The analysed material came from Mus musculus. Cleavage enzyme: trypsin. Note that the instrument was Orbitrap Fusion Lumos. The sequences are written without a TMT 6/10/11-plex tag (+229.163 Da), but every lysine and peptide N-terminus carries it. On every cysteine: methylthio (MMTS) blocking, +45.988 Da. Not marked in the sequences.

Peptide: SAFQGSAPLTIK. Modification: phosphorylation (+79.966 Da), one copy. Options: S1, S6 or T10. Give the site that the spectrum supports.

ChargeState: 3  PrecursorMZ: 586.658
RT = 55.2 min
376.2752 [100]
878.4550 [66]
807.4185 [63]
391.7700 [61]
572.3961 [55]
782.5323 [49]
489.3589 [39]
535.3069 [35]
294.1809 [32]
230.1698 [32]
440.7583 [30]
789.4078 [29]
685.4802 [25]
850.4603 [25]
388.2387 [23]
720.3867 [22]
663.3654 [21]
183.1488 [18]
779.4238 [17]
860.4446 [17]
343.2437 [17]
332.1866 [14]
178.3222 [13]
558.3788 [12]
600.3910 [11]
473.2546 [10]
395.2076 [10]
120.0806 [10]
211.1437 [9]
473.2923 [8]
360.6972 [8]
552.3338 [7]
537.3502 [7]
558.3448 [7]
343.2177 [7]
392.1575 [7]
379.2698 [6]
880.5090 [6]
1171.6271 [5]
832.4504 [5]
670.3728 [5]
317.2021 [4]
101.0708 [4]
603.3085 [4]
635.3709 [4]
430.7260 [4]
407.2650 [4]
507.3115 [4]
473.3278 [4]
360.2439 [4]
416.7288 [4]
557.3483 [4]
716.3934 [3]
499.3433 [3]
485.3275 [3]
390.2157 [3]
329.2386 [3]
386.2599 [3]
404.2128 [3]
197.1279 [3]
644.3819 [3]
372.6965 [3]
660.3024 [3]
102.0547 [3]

On the basis of y5++ at 440.7583, b6 at 807.4185 and b7 at 878.4550, the site that fits is T10, not S6. b3 at 535.3069, b6 at 807.4185 and b7 at 878.4550: consistent with T10, not with S1. Assigned site T10: SAFQGSAPLT[Phospho]IK.

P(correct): 0.99
Explained peaks: y1 (376.2752); b7 (878.4550); b6 (807.4185); y5-H3PO4++ (391.7700); y3-H3PO4 (572.3961); y5-H3PO4 (782.5323); y2 (489.3589); b3 (535.3069); cleaved tag (230.1698); y5++ (440.7583); b6-H2O (789.4078); y4-H3PO4 (685.4802); a7 (850.4603); b2 (388.2387); b5 (720.3867); b4 (663.3654); int PL-CO (183.1488); a6 (779.4238); b7-H2O (860.4446); y4-H3PO4++ (343.2437); immonium F (120.0806); int PL (211.1437); int PLT[Phospho] (392.1575); y5 (880.5090); b10-H3PO4 (1171.6271); y3 (670.3728); b1 (317.2021); immonium Q (101.0708); a4 (635.3709); a3 (507.3115); a2 (360.2439)